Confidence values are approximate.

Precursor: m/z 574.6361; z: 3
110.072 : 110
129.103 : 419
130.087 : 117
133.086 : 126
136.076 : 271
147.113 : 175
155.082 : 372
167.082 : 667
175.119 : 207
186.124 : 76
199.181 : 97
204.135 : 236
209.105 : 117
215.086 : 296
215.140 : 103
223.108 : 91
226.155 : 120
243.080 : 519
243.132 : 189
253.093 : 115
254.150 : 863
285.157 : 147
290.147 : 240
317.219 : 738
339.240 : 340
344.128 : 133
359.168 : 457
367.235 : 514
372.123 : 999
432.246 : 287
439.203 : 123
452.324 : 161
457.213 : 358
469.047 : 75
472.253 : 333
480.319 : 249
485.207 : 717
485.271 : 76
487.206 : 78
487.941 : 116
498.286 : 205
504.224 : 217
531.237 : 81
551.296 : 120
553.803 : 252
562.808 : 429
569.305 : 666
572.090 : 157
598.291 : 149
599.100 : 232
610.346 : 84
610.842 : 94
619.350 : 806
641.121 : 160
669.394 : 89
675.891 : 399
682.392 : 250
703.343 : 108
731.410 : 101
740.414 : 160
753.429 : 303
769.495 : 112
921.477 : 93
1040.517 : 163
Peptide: (-17.03)-QMELLENKAIHDLGK
Confidence: 0.99
Also possible: nothing close
Mods: cyclisation to pyroglutamate on the N-terminus | Monoisotopic mass: 1720.8818 Da | Precursor mass error: +2.7 ppm | Explained intensity: 60% | Cleavages seen: 12 of 14
Explained peaks:
- imm H, 110.07
- y1-H2O, 129.10
- y1-NH3, 130.09
- y1, 147.11
- y2-H2O, 186.12
- y2, 204.14
- a2, 215.09
- internal EL-CO, 215.14
- b2, 243.08
- internal EL, 243.13
- internal HD, 253.09
- y5²⁺, 285.16
- y3, 317.22
- a3, 344.13
- b3, 372.12
- y4, 432.25
- a4, 457.21
- b4, 485.21
- internal LENK, 485.27
- y9²⁺, 498.29
- y5-H2O, 551.30
- y10-H2O²⁺, 553.80
- y10²⁺, 562.81
- y5, 569.31
- b5, 598.29
- y11-H2O²⁺, 610.35
- y11-NH3²⁺, 610.84
- y11²⁺, 619.35
- y12²⁺, 675.89
- y6, 682.39
- b12²⁺, 703.34
- y13-H2O²⁺, 731.41
- y13²⁺, 740.41
- y7, 753.43
- b9, 1040.52

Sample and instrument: Derived from Homo sapiens. The proteins had been digested by trypsin. MS/MS fragmentation: HCD.